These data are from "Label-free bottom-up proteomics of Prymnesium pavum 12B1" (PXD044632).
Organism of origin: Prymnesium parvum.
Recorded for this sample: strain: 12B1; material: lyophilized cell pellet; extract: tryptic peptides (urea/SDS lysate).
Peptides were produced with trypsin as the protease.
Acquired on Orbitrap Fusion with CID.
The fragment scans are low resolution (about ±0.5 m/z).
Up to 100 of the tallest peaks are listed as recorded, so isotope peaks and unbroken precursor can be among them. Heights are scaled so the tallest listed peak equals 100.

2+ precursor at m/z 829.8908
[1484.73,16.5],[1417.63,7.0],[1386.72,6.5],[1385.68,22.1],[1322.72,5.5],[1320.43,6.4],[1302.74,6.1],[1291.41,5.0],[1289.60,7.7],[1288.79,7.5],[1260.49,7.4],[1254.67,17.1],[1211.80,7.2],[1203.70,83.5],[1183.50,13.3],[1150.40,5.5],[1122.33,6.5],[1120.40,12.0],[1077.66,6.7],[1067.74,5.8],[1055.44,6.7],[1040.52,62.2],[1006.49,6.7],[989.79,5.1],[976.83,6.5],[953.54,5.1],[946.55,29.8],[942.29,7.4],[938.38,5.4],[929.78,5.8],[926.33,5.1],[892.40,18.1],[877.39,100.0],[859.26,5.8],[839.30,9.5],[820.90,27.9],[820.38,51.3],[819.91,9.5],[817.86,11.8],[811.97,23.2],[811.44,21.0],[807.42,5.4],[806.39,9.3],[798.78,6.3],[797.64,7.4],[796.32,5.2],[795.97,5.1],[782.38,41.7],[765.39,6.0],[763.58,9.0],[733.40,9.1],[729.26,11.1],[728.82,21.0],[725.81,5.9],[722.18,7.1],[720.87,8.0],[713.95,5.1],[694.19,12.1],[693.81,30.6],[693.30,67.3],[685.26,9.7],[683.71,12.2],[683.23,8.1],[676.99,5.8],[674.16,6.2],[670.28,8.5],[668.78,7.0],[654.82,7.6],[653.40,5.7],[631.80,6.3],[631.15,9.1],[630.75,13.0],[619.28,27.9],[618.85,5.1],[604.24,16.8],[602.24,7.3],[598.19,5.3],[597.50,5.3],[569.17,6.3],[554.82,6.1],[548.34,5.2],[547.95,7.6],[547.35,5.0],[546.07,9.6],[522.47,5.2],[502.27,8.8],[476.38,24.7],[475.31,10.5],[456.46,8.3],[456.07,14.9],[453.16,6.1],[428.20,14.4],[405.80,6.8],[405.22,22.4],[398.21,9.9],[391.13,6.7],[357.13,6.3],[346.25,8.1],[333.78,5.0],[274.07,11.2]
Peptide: AVADVYYGSEQAMVR
Probability correct: 0.99
Modifications: none
Molecular formula: C72H111N19O24S
Calculated mass: 1657.7770 Da
Error: -6.0 ppm
Bond coverage: 12 of 14
Source protein: Clp R domain-containing protein (AB1Y20_013221, A0AB34IN11)
Location: 564-578
Residues the ladder does not order: A1-A3
Assignments:
274.07 y2
357.13 b4
405.22 y3
428.20 a5
476.38 y4
604.24 y5
619.28 b6
733.40 y6
782.38 b7
811.44 a8
820.38 y7
820.90 precursor-H2O++
839.30 b8
877.39 y8
926.33 b9
1040.52 y9
1055.44 b10
1183.50 b11
1203.70 y10
1254.67 b12
1302.74 y11
1385.68 b13
1386.72 b13 13C
1417.63 y12
1484.73 b14